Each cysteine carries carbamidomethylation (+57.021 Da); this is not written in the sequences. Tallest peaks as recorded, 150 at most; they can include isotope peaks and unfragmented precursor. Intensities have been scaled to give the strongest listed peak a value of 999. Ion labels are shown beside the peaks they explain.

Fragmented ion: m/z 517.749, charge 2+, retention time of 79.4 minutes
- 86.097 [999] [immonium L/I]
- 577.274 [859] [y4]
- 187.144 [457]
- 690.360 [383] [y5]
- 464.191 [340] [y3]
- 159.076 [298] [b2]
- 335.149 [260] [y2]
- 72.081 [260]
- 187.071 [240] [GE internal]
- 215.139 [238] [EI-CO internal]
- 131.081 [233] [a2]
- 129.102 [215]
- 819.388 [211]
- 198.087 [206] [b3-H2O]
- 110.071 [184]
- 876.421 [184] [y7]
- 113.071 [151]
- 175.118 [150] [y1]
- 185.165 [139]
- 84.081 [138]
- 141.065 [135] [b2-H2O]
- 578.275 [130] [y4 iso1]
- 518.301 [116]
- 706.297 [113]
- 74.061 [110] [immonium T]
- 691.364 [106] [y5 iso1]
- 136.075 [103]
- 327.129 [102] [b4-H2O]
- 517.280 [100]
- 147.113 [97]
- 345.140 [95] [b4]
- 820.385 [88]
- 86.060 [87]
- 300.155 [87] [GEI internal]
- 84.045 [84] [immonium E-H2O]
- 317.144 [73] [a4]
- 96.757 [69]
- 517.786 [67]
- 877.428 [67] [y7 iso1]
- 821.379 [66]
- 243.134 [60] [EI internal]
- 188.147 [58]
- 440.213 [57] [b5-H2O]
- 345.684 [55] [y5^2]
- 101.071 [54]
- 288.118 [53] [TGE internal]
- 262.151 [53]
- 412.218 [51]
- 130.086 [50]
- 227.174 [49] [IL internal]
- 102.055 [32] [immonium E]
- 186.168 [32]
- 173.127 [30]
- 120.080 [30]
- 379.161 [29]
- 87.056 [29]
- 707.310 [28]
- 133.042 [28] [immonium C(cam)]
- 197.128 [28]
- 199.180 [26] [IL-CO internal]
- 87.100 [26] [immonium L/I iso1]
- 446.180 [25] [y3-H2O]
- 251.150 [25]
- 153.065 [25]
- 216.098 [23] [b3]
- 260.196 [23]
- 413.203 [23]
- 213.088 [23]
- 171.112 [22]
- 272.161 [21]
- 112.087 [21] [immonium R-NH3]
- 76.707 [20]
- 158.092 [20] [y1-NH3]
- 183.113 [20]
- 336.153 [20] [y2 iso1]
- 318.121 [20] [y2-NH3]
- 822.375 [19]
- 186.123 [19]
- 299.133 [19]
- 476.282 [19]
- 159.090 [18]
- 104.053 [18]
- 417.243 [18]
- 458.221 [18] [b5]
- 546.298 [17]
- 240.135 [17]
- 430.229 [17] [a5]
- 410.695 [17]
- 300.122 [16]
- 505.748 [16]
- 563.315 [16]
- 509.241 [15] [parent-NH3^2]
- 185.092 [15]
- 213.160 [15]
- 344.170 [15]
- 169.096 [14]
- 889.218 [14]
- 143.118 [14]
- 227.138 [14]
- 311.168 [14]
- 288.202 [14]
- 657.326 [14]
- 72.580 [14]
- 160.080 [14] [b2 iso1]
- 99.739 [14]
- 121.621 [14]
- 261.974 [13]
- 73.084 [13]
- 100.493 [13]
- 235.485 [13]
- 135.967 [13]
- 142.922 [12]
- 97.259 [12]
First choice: GTGEILECR
Probability correct: 0.99
PTMs: only the fixed ones
Theoretical neutral mass: 1033.4862 Da
Explained intensity: 61%
Bonds covered: 7 of 8
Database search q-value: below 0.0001
Order not fixed by the main ion series: G1-T2

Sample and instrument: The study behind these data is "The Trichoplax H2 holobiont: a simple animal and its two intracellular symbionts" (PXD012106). Sample source (organism): Trichoplax sp. H2. FASP digestion of pooled Trichoplax (10 or 30 animals), 0.8-3 ug peptide, nanoLC 75 cm C18 column with 460 min gradient, Q Exactive Plus. The sample: material: whole animals. Digest: trypsin. For these spectra the fragmentation method was HCD.